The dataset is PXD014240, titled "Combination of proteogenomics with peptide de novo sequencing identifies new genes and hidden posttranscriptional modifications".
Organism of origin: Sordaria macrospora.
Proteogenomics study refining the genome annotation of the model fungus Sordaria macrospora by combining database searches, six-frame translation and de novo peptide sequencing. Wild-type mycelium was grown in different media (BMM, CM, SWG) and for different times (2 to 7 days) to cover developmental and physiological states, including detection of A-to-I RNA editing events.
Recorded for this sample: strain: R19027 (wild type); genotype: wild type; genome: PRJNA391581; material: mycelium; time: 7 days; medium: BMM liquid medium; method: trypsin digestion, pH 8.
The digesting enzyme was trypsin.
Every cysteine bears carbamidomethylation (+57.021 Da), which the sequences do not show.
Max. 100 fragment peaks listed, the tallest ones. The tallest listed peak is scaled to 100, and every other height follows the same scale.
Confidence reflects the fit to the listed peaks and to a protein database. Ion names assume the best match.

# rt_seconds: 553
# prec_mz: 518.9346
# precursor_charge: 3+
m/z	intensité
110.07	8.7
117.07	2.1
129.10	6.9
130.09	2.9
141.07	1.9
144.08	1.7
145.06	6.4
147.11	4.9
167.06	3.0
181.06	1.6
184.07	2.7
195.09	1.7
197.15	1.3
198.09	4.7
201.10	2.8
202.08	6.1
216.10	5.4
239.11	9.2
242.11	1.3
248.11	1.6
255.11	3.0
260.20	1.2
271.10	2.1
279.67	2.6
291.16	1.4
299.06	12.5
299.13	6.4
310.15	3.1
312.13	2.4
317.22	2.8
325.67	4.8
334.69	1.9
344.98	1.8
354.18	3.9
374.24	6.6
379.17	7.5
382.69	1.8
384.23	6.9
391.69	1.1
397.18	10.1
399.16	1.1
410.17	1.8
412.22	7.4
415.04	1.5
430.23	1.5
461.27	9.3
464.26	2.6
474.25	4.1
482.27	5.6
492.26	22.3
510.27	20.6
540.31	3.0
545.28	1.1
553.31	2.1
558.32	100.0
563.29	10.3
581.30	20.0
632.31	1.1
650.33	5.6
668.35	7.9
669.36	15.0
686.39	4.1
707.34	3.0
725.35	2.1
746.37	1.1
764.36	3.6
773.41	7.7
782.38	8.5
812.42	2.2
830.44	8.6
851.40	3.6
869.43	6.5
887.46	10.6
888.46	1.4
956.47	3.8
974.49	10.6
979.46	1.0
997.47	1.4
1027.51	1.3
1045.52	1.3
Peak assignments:
y1 +K 147.11
y2 +I 260.20
y3 +G 317.22
y4 +G 374.24
y5 +S 461.27
y6 +P 558.32
y6^2 279.67
y7 +Q 686.39
y8 +S 773.41
y9 +G 830.44
y10 +G 887.46
y11 +S 974.49
y12 +A 1045.52
b2 +HT 239.11
b3 +A 310.15
b4 +S 397.18
b5 +I 510.27
b6 +A 581.30
b6^2 291.16
b8 +SG 725.35
b9 +G 782.38
b9^2 391.69
b11 +SQ 997.47
y1-18 129.10
y1-17 130.09
y6-18 540.31
y7-17 669.36
y7-18^2 334.69
y9-18 812.42
y11-18 956.47
y12-18 1027.51
b4-18 379.17
b5-18 492.26
b6-18 563.29
b7-18 650.33
b7-18^2 325.67
b8-18 707.34
b8-18^2 354.18
b9-18 764.36
b9-18^2 382.69
b10-18 851.40
b11-18 979.46
a5 482.27
a6 553.31
int SG-28 117.07
int SG 145.06
int SGG-18 184.07
int SQ-18 198.09
int SGG 202.08
int SQ 216.10
int PSG 242.11
int PSGG 299.13
int PSGGI 412.22
Proposed peptides:
- HTASIASGGSQPSGGIK	near certain
Modifications: none; Calculated monoisotopic mass: 1553.7798 Da; Precursor mass error: +1.4 ppm; Share of listed intensity explained: 83%; Backbone bonds with an ion: 15 of 16; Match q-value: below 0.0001; Organism: Sordaria macrospora; Precursor neutral mass: 1553.782 Da; Order not shown by the fragments: H1-T2